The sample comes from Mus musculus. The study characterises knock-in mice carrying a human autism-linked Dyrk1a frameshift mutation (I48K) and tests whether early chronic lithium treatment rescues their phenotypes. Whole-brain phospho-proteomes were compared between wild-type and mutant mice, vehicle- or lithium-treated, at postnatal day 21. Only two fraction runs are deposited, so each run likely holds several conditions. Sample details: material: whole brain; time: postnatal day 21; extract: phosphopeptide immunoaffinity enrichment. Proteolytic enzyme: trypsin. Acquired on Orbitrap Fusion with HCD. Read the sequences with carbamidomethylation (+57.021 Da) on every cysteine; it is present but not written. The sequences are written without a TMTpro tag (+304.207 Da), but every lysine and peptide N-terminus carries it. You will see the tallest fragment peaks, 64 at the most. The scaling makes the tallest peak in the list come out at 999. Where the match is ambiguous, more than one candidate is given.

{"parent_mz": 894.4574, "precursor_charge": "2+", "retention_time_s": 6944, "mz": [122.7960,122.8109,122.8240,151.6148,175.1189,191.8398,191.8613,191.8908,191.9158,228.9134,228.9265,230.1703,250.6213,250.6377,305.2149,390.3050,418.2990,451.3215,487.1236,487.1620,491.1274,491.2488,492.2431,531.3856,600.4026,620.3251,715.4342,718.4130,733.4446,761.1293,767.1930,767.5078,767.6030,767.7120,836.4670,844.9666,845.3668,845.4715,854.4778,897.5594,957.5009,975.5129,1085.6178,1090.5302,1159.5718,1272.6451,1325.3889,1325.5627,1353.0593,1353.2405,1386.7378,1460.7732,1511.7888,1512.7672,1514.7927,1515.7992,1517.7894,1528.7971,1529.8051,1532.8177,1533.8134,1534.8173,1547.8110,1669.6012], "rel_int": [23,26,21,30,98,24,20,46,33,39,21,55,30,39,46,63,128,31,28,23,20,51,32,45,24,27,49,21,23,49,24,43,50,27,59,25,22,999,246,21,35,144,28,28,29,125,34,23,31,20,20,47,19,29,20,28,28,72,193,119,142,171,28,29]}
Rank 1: ILS(+79.97)DEQLLSTER
Probability correct: 99%
Modifications: phosphorylation on S3
Formula: C67[13C]7H128N17[15N]2O29P
Explained intensity: 46%
Cleavages seen: 7 of 11
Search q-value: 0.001
Stretches of unproven order: E5-Q6, S9-E11
Peak annotations: 175.1189 -> y1, 305.2149 -> cleaved tag, 390.3050 -> a1, 418.2990 -> b1, 492.2431 -> y4, 531.3856 -> b2, 600.4026 -> b3-H3PO4, 715.4342 -> b4-H3PO4, 718.4130 -> y6, 845.4715 -> prec-H3PO4²⁺, 957.5009 -> y8-H2O, 975.5129 -> y8, 1085.6178 -> b7-H3PO4, 1090.5302 -> y9, 1159.5718 -> y10-H3PO4, 1272.6451 -> y11-H3PO4